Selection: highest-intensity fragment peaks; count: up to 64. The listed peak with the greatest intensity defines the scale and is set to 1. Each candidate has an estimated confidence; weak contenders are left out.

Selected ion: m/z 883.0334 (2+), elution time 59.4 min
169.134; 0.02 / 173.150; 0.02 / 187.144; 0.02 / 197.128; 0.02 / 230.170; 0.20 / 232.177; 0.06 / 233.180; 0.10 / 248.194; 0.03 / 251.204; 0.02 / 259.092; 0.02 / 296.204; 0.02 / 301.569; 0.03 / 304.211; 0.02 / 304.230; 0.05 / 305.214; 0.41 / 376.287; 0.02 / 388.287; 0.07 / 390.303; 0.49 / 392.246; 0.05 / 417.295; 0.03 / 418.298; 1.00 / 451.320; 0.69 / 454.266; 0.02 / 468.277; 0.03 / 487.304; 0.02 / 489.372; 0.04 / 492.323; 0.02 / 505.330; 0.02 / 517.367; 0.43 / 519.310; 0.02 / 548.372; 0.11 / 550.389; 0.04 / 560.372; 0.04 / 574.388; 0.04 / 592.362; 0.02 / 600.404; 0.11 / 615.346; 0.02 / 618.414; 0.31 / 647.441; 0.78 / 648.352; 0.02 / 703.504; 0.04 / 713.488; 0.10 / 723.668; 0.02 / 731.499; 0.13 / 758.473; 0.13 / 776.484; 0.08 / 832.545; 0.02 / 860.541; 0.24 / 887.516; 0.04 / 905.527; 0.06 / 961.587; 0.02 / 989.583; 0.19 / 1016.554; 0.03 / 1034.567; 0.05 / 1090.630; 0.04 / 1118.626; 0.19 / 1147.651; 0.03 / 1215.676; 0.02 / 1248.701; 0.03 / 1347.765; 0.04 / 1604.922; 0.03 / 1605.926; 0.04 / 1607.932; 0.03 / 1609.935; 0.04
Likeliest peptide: (tmtpro)-IVTLEEEPVK(tmtpro) - high, 99%
Mods: a TMTpro tag on the N-terminus and a TMTpro tag on K10 | Theoretical neutral mass: 1764.0530 Da | Intensity explained: 82% | Bonds covered: 9 of 9 | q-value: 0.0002 | Protein match: Dual E2 ubiquitin-conjugating enzyme/E3 ubiquitin-protein ligase BIRC6 (Birc6, A0A0G2JZ53) | Protein positions: 896-905 | Taxon: Rattus norvegicus | Neutral mass: 1764.052 Da
Annotation: y(1) at 451.320 | y(2) at 550.389 | y(3) at 647.441 | y(4) at 776.484 | y(5) at 905.527 | y(6) at 1034.567 | y(7) at 1147.651 | y(8) at 1248.701 | y(9) at 1347.765 | b(1) at 418.298 | b(2) at 517.367 | b(3) at 618.414 | b(4) at 731.499 | b(5) at 860.541 | b(6) at 989.583 | b(7) at 1118.626 | b(8) at 1215.676 | y(4)-H2O at 758.473 | y(5)-H2O at 887.516 | y(6)-H2O at 1016.554 | b(3)-H2O at 600.404 | b(4)-H2O at 713.488 | a(1) at 390.303 | a(2) at 489.372 | a(4) at 703.504 | a(5) at 832.545 | a(6) at 961.587 | a(7) at 1090.630 | int(PV-CO) at 169.134 | int(PV) at 197.128 | int(EE) at 259.092 | cleaved tag at 305.214

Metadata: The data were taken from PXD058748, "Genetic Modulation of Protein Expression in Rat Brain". The sample originates from Rattus norvegicus. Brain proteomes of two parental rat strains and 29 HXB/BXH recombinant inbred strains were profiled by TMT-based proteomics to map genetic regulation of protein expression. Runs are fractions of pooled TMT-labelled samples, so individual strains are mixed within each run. The protease here was trypsin. Run on Orbitrap Fusion, fragmented with HCD.